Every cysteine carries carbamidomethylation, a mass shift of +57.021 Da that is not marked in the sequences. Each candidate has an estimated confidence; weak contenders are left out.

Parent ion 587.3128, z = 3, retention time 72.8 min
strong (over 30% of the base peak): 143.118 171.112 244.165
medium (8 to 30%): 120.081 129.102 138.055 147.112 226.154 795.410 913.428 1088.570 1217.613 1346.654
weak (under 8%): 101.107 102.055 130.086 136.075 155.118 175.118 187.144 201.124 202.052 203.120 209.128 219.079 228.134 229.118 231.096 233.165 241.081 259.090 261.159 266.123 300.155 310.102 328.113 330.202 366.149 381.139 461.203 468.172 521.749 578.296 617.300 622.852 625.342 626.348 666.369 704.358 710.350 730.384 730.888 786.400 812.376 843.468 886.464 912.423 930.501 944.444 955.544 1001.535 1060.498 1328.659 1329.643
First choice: AVEESASLIRPFTDPK
Chance of being right: 90%
Close rivals: none close
Chemical formula: C78H126N20O26; Mass error: +0.8 ppm; Explained intensity: 63%; Backbone bonds with an ion: 7 of 15; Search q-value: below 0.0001; Neutral mass: 1758.917 Da
Assigned peaks: 147.112 (y1), 244.165 (y2), 704.358 (y6), 622.852 (y11++), 666.369 (y12++), 730.888 (y13++), 795.410 (y14++), 171.112 (b2), 300.155 (b3), 129.102 (y1-H2O), 130.086 (y1-NH3), 226.154 (y2-H2O), 786.400 (y14-H2O++), 143.118 (a2), 201.124 (internal SL), 229.118 (internal VE), 231.096 (internal EE-CO), 241.081 (internal EE-H2O), 259.090 (internal EE), 461.203 (internal PFTD), 101.107 (Imm-K), 102.055 (Imm-E), 120.081 (Imm-F)

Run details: The biological material was derived from Marchantia polymorpha. Sample conditions: run type: fraction series; material: thallus with rhizoids; pooled conditions: Tak-1, Tak-2, Mpfer-1, Mpmri-1; extract: strong cation exchange fractionation; fraction: SCX fraction 8. Proteins were digested with trypsin. Spectra were acquired by HCD fragmentation; the instrument was Q Exactive Plus.